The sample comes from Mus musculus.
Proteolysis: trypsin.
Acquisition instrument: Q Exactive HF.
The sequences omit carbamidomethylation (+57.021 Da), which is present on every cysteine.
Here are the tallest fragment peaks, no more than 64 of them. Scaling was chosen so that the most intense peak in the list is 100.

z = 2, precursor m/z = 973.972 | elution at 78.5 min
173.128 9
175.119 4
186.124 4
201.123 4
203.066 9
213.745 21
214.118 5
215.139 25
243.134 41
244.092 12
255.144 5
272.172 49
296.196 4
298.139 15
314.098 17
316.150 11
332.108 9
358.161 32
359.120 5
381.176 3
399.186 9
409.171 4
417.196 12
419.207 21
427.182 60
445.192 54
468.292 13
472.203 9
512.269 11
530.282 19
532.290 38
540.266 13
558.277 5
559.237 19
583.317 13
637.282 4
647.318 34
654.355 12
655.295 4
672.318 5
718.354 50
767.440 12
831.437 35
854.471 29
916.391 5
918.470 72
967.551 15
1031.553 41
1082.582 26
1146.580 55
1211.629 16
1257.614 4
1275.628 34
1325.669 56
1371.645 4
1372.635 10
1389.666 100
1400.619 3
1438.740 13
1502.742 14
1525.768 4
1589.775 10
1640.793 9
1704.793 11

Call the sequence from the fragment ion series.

Precursor at m/z 973.972 and 2+, hence neutral mass 1945.929 Da.

y series read C-terminus first; origin at water plus a proton (19.018):
y1 175.119: +156.101 = R
y2 272.172: +97.053 = P
y3 419.207: +147.035 = M(+15.99)
y4 532.290: +113.083 = L/I
y5 647.318: +115.028 = D
y6 718.354: +71.036 = A
y7 831.437: +113.083 = L/I
y8 918.470: +87.033 = S
y9 1031.553: +113.083 = L/I
y10 1146.580: +115.027 = D
y11 1275.628: +129.048 = E
y12 1389.666: +114.038 = N
y13 1502.742: +113.076 = L/I
y14 1589.775: +87.033 = S
Beyond the last y ion, up to the whole peptide (MH+): 357.16 = an unresolved gap

b ions: N-terminus first, starting mass one proton (1.007):
b2 243.134: +242.127 = possibly E + L/I, or K + N
b3 358.161: +115.027 = D
b4 445.192: +87.031 = S
b5 558.277: +113.085 = L/I
b6 672.318: +114.041 = N
b8 916.391: +244.073 = possibly D + E, or M(+15.99) + P

These singly charged ions give only part of the sequence: <242.127>DSLNEDLSLADLM(ox)PR. Leu and Ile weigh the same, so both are written L.

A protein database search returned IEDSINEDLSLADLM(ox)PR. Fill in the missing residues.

Gap 242.127 -> IE (242.127)
Calculated mass 1945.930 Da; observed 1945.929 Da.

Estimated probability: 99%
Assigned peaks: 173.128 internal-SI-CO, 175.119 y1, 201.123 internal-SI, 203.066 internal-DS, 215.139 a2, 243.134 b2, 244.092 internal-NE, 255.144 y2-NH3, 272.172 y2, 298.139 internal-DSI-H2O, 314.098 internal-EDS-H2O, 316.150 internal-DSI, 332.108 internal-EDS, 358.161 b3, 359.120 internal-NED, 417.196 a4, 419.207 y3, 427.182 b4-H2O, 445.192 b4, 468.292 y4-CH4SO, 472.203 internal-INED, 530.282 a5, 532.290 y4, 540.266 b5-H2O, 558.277 b5, 583.317 y5-CH4SO, 647.318 y5, 654.355 y6-CH4SO, 655.295 b6-NH3, 672.318 b6, 718.354 y6, 767.440 y7-CH4SO, 831.437 y7, 854.471 y8-CH4SO, 916.391 b8, 918.470 y8, 967.551 y9-CH4SO, 1031.553 y9, 1082.582 y10-CH4SO, 1146.580 y10, 1211.629 y11-CH4SO, 1257.614 y11-H2O, 1275.628 y11, 1325.669 y12-CH4SO, 1371.645 y12-H2O, 1372.635 y12-NH3, 1389.666 y12, 1502.742 y13, 1589.775 y14